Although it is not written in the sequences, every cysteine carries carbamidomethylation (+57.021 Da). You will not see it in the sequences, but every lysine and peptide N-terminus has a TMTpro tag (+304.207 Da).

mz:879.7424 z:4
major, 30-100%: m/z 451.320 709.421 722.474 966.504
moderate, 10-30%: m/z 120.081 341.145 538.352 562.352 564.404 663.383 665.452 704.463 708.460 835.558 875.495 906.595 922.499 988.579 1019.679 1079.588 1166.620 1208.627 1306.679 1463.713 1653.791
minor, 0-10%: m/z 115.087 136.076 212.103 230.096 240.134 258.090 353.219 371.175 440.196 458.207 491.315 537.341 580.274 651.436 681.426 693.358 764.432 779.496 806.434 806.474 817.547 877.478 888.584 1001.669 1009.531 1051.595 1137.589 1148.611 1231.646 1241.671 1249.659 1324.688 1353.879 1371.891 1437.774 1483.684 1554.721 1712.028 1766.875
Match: SVAFPCISTGIYGFPNEPAAIIALGTIK
Posterior probability: 0.99
Could also be: n/a
Mods: only the fixed ones; Taxon: Rattus norvegicus
Ion assignments: [(451.320, "y1"), (564.404, "y2"), (665.452, "y3"), (722.474, "y4"), (835.558, "y5"), (906.595, "y6"), (1019.679, "y7"), (1371.891, "y11"), (1712.028, "y14"), (491.315, "b2"), (562.352, "b3"), (709.421, "b4"), (806.474, "b5"), (966.504, "b6"), (1079.588, "b7"), (1166.620, "b8"), (1324.688, "b10"), (1437.774, "b11"), (704.463, "y4-H2O"), (817.547, "y5-H2O"), (888.584, "y6-H2O"), (1001.669, "y7-H2O"), (1353.879, "y11-H2O"), (1148.611, "b8-H2O"), (1249.659, "b9-H2O"), (1306.679, "b10-H2O"), (681.426, "a4"), (1051.595, "a7"), (212.103, "PN internal"), (230.096, "PC-CO internal"), (240.134, "PAA internal"), (258.090, "PC internal"), (341.145, "PNE internal"), (353.219, "PAAI internal"), (371.175, "PCI internal"), (458.207, "PCIS internal"), (537.341, "PAAIIA internal"), (580.274, "PNEPAA internal"), (120.081, "immonium F"), (136.076, "immonium Y")]

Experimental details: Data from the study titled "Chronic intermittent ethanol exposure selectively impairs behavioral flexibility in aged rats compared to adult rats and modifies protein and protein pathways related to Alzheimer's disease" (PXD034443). Sample origin: Rattus norvegicus. Sample conditions: material: hippocampus; time: young adult (8 weeks old at start); tmt mix: ethanol gavage and water gavage rats; fraction: 19. Protease: trypsin. Run on Q Exactive HF.